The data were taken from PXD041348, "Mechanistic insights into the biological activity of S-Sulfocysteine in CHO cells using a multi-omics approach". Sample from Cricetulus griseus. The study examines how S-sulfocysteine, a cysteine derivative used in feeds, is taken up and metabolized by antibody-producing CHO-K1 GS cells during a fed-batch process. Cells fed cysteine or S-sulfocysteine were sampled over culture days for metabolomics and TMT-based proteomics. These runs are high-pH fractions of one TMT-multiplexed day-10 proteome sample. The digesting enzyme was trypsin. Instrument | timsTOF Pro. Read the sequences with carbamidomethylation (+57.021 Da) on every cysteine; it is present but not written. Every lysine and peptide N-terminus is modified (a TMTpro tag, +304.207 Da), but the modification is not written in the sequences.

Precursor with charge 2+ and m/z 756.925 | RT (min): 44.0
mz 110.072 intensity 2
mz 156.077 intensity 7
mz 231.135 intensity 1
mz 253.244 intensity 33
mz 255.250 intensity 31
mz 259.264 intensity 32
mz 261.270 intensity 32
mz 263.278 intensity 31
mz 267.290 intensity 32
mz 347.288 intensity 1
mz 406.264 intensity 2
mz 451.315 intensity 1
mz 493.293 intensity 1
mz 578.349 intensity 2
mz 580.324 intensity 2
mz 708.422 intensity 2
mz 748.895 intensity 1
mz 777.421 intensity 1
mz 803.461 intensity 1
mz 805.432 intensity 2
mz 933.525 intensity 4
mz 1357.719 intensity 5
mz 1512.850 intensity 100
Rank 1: TSSPQGEAK 90%
Theoretical neutral mass: 1511.8441 Da | Share of listed intensity explained: 35% | Bond coverage: 5 of 8
Marked peaks:
406.26: b1
451.32: y1
493.29: b2
580.32: b3
708.42: y4
805.43: b5
933.53: y6
1512.85: p